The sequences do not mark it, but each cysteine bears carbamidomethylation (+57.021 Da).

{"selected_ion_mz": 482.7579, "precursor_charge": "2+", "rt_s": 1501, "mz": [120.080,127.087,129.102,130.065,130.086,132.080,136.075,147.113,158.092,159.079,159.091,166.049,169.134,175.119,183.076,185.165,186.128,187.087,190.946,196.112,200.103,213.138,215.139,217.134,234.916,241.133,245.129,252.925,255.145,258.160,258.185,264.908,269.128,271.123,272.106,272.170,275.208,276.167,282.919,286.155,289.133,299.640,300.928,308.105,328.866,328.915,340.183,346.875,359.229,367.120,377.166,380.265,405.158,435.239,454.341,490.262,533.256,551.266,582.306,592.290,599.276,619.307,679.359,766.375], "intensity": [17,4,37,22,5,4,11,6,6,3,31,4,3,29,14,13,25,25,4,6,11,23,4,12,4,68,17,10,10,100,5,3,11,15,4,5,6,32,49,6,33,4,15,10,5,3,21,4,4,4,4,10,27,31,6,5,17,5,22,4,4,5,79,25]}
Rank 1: WVPFCKK
Match confidence: firm, 98%
Chemical formula: C47H69N11O9S
Theoretical neutral mass: 963.5000 Da
Mass error: +1.2 ppm
Bond coverage: 5 of 6
Precursor neutral mass: 963.501 Da
Residues whose order the peaks leave open: W1-V2
Peaks accounted for: 120.08: immonium F, 129.10: y1-H2O, 130.09: y1-NH3, 147.11: y1, 159.09: immonium W, 258.16: a2, 275.21: y2, 286.16: b2, 340.18: y5^2+, 405.16: int. PFC, 435.24: y3, 533.26: int. PFCK, 582.31: y4, 679.36: y5

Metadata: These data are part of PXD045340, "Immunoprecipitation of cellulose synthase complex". The sample under study is from Arabidopsis thaliana. Conditions of this sample: material: seedlings; genotype: expressing LTi6b-GFP; treatment: control bait LTi6b-GFP; time: 10 days old; extract: GFP-Trap immunoprecipitation, on-bead trypsin digest. Enzymatic digestion was performed using trypsin. The instrument was Q Exactive, and the fragmentation method was HCD.